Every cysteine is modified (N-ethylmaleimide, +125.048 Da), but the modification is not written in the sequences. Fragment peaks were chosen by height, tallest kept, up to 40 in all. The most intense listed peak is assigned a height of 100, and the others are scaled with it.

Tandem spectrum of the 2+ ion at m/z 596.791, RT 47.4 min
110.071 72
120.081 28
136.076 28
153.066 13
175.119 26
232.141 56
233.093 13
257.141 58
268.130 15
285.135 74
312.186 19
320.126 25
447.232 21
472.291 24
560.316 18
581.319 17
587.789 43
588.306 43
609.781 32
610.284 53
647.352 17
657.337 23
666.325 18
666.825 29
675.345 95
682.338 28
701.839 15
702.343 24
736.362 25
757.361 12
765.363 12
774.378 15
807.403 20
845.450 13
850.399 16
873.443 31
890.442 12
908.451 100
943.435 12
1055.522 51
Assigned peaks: {"y1": 175.119, "y2": 232.141, "y6": 736.362, "y7": 807.403, "y8": 908.451, "y9": 1055.522, "b2": 285.135, "y8-H2O": 890.442, "b8-H2O": 943.435, "a2": 257.141, "precursor-H2O++": 587.789, "Imm-H": 110.071, "Imm-F": 120.081}
Hits:
1) HFTAFIEN(deam)GR, 0.98
Cleavages seen: 6 of 9; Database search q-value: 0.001; Precursor neutral mass: 1191.567 Da; Residues whose order the peaks leave open: F5-N8

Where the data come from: The study's record names Yarrowia lipolytica and Rhodotorula toruloides. Recorded for this sample: strain: IFO0880; material: cells; method: label-free data-dependent acquisition, Orbitrap Fusion Lumos. Protease for the digest: trypsin. For these spectra the fragmentation method was HCD.